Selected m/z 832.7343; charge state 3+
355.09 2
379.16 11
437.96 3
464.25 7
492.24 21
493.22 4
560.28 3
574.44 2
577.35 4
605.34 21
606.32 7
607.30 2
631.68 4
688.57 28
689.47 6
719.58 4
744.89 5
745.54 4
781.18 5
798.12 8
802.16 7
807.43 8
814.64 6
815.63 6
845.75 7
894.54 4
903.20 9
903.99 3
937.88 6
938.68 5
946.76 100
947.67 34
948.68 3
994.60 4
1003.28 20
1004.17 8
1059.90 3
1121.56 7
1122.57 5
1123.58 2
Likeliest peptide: C[+47.9847]LNLISDSNINNSSVAEKEEIR, high, 85%
Calculated mass: 2495.1810 Da | Mass error: +0.0 ppm | Backbone bonds with an ion: 9 of 21 | Protein: SWI/SNF complex subunit SWI3 (SWI3, P32591) | Species: Saccharomyces cerevisiae | Measured neutral mass: 2495.181 Da
Assigned peaks:
y7++ 437.96
y10++ +SSV 574.44
y12++ +NN 688.57
y14++ +NI 802.16
y16++ +DS 903.20
y17++ +S 946.76
y18++ +I 1003.28
b3+ +C[+47.9847]LN 379.16
b4+ +L 492.24
b5+ +I 605.34
b7+ +SD 807.43
b10+ +SNI 1121.56
a4+ 464.25
a5+ 577.35
b4+ iso1 493.22
b5+ iso1 606.32
b10+ iso1 1122.57

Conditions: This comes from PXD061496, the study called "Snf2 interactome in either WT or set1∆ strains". The material is from Saccharomyces cerevisiae. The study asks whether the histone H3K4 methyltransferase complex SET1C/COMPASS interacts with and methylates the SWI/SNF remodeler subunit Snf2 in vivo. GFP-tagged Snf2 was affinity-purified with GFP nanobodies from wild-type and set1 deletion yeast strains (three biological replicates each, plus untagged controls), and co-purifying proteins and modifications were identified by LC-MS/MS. Recorded for this sample: material: Snf2-GFP affinity purification; extract: GFP nanobody pull-down, in-gel trypsin digest. The digesting enzyme was trypsin. Tandem mass spectra were obtained on Orbitrap Fusion. Low-resolution MS/MS; allow 0.5 m/z on fragment masses.